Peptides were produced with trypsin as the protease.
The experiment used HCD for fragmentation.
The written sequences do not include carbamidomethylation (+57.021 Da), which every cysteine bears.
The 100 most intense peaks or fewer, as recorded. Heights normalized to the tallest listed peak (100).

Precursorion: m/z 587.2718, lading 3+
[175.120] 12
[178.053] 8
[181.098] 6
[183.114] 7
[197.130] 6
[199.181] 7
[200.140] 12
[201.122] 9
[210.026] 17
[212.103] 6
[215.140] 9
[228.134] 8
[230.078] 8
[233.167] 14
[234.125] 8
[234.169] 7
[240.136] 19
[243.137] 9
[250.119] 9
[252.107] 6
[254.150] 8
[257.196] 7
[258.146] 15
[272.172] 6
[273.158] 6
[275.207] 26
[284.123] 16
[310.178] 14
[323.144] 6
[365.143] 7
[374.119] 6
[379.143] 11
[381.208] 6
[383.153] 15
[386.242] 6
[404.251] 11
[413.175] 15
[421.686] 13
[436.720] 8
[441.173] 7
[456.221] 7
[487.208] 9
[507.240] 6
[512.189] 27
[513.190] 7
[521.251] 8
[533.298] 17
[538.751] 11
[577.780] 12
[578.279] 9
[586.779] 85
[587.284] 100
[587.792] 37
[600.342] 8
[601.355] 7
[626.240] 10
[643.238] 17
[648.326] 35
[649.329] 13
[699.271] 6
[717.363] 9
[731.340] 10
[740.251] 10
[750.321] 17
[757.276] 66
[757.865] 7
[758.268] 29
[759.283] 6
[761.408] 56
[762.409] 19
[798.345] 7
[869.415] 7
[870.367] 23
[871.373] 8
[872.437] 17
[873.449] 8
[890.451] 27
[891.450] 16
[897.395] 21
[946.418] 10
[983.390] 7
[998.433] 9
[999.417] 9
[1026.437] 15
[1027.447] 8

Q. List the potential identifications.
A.
- MNHEMNIELDEEKK, 0.99

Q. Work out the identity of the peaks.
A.
mz,ion
275.21,y2
404.25,y3
533.30,y4
648.33,y5
761.41,y6
381.21,y6++
890.45,y7
757.87,y12++
383.15,b3
512.19,b4
643.24,b5
757.28,b6
379.14,b6++
870.37,b7
999.42,b8
257.20,y2-H2O
386.24,y3-H2O
258.15,y4-H2O++
872.44,y7-H2O
436.72,y7-H2O++
365.14,b3-H2O
740.25,b6-NH3
798.35,b13-H2O++
200.14,internal-NI-CO
215.14,internal-IE-CO
228.13,internal-NI
243.14,internal-IE
374.12,internal-DEE
487.21,internal-ELDE
513.19,b4 13C
649.33,y5 13C
762.41,y6 13C
871.37,b7 13C
891.45,y7 13C

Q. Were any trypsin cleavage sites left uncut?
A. 1, C-terminal to K13.

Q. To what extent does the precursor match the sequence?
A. The calculated m/z is 587.2712, so the error is +1.1 ppm.